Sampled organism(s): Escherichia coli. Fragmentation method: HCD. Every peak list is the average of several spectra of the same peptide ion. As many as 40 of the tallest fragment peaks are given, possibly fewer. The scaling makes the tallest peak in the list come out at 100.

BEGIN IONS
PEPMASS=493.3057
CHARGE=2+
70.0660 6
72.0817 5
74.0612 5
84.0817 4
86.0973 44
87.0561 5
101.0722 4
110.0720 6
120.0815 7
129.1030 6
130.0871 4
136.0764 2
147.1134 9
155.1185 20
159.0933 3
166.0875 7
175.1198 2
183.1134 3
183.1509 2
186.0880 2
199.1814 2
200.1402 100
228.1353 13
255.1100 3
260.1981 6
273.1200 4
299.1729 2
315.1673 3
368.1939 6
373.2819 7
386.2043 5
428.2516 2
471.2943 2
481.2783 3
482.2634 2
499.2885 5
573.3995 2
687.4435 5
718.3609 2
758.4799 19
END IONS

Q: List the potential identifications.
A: (+57.02)-GIANSILIK
Match confidence: secure

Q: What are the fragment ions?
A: 84.0817 (immonium K-NH3), 86.0973 (immonium L/I), 87.0561 (a1), 129.1030 (y1-H2O), 130.0871 (y1-NH3), 147.1134 (y1), 186.0880 (internal AN), 200.1402 (a2), 228.1353 (b2), 255.1100 (internal ANS-H2O), 260.1981 (y2), 273.1200 (internal ANS), 299.1729 (b3), 315.1673 (internal NSI), 373.2819 (y3), 386.2043 (internal IANS), 428.2516 (internal NSIL), 573.3995 (y5), 687.4435 (y6), 758.4799 (y7)

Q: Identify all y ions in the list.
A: y1, y2, y3, y5, y6 and y7.

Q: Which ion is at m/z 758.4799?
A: m/z 758.4799 is due to y7, that is, the last 7 residues (ANSILIK), charge 1+.

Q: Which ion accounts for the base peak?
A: Identity of m/z 200.1402: a2 - the first 2 residues (GI), charge 1+, minus CO.

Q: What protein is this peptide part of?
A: Enolase (eno, P0A6P9), residues 334 to 342.